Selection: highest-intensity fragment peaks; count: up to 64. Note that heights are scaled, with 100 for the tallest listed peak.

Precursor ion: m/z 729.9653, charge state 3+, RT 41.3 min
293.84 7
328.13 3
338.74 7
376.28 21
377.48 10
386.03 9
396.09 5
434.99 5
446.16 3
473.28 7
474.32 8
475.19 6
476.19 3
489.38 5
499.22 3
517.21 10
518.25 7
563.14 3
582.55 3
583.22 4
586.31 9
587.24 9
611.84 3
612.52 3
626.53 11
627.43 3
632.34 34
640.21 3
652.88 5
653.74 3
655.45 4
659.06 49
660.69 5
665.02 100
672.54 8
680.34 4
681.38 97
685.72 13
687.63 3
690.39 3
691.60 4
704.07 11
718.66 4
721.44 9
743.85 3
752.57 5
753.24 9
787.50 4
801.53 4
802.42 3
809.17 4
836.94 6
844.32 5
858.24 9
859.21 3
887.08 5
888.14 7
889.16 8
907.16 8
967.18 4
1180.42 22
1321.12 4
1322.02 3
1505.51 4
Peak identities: 376.28 is y1, 489.38 is y2, 586.31 is y3, 293.84 is y3(2+), 753.24 is y4, 446.16 is b2, 517.21 is b3, 660.69 is b9(2+), 907.16 is b13(2+), 655.45 is y4-98, 328.13 is y4-98(2+), 386.03 is y5-98(2+), 611.84 is b9-98(2+), 858.24 is b13-98(2+)
Candidate sequences: {"(tmt)-SEAPNS(ph)S(ph)EEDS(ph)PIK(tmt)": 0.90}
Molecular formula: C76[13C]8H139N18[15N]2O41P3
Calculated mass: 2186.8829 Da
Mass error: -4.0 ppm
Intensity explained: 16%
Protein match: ZZ-type zinc finger-containing protein 3 (ZZZ3, Q8IYH5)
Stretches of unproven order: S1-E2, P4-E9

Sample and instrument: The sample was sourced from Homo sapiens. Sample details: strain: HEK293T; material: cells; extract: phosphopeptide enrichment (Fe-NTA); fraction: 1. Digestion enzyme: trypsin. Fragmentation by CID; spectra measured on Orbitrap Fusion Lumos. Fragment tolerance: 0.5 m/z.